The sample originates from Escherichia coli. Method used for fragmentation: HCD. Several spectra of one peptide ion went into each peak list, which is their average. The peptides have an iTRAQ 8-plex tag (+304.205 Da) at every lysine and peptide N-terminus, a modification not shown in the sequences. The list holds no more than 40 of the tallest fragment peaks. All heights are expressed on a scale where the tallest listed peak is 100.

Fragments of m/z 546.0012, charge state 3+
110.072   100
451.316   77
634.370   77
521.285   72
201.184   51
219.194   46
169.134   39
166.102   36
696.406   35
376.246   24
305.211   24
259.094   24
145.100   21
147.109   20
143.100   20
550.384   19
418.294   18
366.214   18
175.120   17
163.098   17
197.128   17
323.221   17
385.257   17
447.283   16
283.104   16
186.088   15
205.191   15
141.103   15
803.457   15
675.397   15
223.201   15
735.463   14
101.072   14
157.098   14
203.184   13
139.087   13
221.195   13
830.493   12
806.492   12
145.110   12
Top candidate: TDIPVAGGAVK - 99%
Explained intensity: 30% | Bond coverage: 6 of 10 | Order taken from the database: T1-D2, P4-V5, G7-A9
Fragment matches: {"AGG internal": 186.088, "whole tag": 305.211, "y1": 451.316, "b2": 521.285, "y2": 550.384, "b3": 634.370, "y5": 735.463, "b5": 830.493}